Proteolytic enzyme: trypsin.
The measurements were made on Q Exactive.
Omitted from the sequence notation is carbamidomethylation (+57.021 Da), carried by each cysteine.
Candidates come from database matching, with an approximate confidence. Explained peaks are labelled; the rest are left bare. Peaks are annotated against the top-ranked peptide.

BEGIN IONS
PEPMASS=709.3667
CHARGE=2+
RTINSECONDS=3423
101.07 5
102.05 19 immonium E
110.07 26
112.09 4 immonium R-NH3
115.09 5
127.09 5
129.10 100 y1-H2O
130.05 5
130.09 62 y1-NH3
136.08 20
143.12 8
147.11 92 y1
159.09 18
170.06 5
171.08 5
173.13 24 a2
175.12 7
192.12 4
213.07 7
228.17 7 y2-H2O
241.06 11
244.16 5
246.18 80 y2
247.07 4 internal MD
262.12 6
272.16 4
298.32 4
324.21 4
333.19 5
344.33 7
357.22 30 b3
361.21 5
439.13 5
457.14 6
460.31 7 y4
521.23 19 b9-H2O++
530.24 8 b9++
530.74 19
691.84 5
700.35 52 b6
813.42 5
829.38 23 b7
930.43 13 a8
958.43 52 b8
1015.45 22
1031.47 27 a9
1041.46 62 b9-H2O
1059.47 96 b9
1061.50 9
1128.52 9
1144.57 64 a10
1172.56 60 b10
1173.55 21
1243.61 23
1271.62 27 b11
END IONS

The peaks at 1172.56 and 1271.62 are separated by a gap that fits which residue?
gap=99.06; residue=valine (V); residue mass=99.07

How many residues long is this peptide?
The peptide has 12 residues.

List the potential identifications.
SIRPMDEETIVK
Match probability: 0.90
Next best: none

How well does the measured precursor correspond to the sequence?
The error is -6.6 ppm relative to the theoretical m/z of 709.3714.